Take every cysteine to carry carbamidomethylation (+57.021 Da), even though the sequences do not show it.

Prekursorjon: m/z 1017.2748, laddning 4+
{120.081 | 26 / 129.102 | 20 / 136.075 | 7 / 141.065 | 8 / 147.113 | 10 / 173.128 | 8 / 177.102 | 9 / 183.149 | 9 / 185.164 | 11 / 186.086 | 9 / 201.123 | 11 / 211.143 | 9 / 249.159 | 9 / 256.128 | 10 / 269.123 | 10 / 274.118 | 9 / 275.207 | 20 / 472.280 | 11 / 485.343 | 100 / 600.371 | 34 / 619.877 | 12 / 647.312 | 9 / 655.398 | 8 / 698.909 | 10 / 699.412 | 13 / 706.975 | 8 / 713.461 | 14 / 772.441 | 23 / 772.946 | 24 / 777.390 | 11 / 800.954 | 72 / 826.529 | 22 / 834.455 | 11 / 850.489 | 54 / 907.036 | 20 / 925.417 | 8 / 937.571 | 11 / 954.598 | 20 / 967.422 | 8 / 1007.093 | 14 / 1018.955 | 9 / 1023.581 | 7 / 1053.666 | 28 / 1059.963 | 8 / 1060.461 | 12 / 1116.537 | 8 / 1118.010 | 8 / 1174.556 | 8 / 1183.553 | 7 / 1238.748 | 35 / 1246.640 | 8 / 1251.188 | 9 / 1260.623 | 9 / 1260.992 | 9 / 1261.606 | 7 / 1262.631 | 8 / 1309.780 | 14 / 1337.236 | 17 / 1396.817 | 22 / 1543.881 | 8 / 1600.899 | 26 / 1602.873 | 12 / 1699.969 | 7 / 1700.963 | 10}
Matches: {"(+43.01)-TQPTCHDFNHLTATAESVSLLVGFSAGQVQLIDPIKK": 0.90}
Formula: C179H285N49O57S | Calculated monoisotopic mass: 4065.0630 Da | Intensity explained: 72% | Bonds covered: 16 of 36 | Organism: Homo sapiens | Observed mass: 4065.070 Da | Order not shown by the fragments: T1-V18, S19-L20, G27-Q28, P34-I35
Peak annotations:
m/z 120.08: F immonium
m/z 129.10: y1-H2O
m/z 147.11: y1
m/z 173.13: int(SL-CO)
m/z 183.15: int(PI-CO)
m/z 186.09: int(GQ)
m/z 201.12: int(SL)
m/z 211.14: int(PI)
m/z 275.21: y2
m/z 485.34: y4
m/z 600.37: y5
m/z 619.88: y11++
m/z 655.40: y12++
m/z 698.91: y13++
m/z 699.41: y13++ isotope
m/z 713.46: y6
m/z 772.44: y14++
m/z 772.95: y14++ isotope
m/z 800.95: y15++
m/z 826.53: y7
m/z 850.49: y16++
m/z 907.04: y17++
m/z 937.57: y8-NH3
m/z 954.60: y8
m/z 1007.09: y19++
m/z 1053.67: y9
m/z 1238.75: y11
m/z 1309.78: y12
m/z 1396.82: y13
m/z 1543.88: y14
m/z 1600.90: y15
m/z 1699.97: y16
m/z 1700.96: y16 isotope

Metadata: Material from Homo sapiens was analysed. Fragmentation = HCD.